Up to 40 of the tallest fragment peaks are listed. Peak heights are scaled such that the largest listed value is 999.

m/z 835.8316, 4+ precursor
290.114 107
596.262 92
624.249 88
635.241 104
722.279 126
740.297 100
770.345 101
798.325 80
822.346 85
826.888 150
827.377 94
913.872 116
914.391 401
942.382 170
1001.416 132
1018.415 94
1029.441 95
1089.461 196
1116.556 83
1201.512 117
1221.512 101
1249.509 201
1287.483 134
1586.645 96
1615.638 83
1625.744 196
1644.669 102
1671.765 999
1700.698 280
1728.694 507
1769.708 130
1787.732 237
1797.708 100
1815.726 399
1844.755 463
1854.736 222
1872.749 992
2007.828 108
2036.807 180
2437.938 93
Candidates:
1) GSYGSGGSSYGSGGGSYGS[Formyl]GGGGGGHGSYGSGSSSGGYR [0.25]
Fragment annotation: 1872.749 y22, 914.391 y10, 1815.726 y21, 1700.698 y20, 1854.736 y22-H2O, 1287.483 b16-H2O, 722.279 b9-H2O, 290.114 b3-H2O, 635.241 b8-H2O, 1221.512 y13, 770.345 y8, 740.297 b9, 1797.708 y21-H2O, 1586.645 y18, 1018.415 y23++, 2437.938 y29, 822.346 y19++

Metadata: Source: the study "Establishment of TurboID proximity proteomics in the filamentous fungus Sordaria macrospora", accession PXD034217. Source organism: Sordaria macrospora. Sample details: material: mycelium; medium: Sordaria Westergaard's medium with 50 nM biotin and 40 mg/L arginine; time: 4 days growth; treatment: biotin boost 10 µM, 30 min; extract: biotin affinity purification (Strep-Tactin). For digestion, trypsin was used. MS instrument: Q Exactive HF. Fragment m/z values are singly charged equivalents where a charge could be assigned, and as recorded otherwise.